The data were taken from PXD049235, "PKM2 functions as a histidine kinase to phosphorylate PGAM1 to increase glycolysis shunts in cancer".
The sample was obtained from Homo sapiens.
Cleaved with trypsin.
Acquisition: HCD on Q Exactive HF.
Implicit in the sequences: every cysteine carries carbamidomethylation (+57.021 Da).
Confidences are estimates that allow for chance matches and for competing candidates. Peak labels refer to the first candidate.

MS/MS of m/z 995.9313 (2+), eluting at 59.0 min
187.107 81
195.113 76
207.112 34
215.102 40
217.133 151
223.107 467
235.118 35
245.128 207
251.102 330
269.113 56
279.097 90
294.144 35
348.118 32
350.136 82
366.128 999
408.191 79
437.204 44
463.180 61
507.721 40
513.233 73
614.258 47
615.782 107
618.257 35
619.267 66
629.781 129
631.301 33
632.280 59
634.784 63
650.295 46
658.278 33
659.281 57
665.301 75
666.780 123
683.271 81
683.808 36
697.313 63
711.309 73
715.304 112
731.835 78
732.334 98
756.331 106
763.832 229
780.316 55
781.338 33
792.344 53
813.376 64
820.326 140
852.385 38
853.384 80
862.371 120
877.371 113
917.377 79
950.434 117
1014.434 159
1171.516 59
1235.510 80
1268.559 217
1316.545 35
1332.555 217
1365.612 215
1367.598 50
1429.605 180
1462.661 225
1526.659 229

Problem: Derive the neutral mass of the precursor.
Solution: The value is 1989.848 Da, the product of (m/z − 1.00728) and 2.

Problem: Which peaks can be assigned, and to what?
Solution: 187.107 is int DV-CO, 195.113 is int PP, 215.102 is int DV, 217.133 is int PF-CO, 223.107 is a2+, 235.118 is int HP, 245.128 is int PF, 251.102 is b2+, 269.113 is y2+, 279.097 is int YD, 348.118 is b3-H2O+, 366.128 is b3+, 408.191 is int PFY, 513.233 is y4+, 618.257 is y10++, 632.280 is y5-H2O+, 634.784 is y11-CH4SO++, 650.295 is y5+, 666.780 is y11++, 683.271 is int PPM[Oxidation]EPD, 715.304 is y12++, 731.835 is y13-CH4SO++, 732.334 is y13-CH4SO++ isotope, 763.832 is y13++, 862.371 is y7+, 1235.510 is y10+, 1268.559 is y11-CH4SO+, 1332.555 is y11+, 1365.612 is y12-CH4SO+, 1429.605 is y12+, 1462.661 is y13-CH4SO+, 1526.659 is y13+

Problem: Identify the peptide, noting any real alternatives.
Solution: SYDVPPPPM[Oxidation]EPDHPFYS
Certainty: 0.95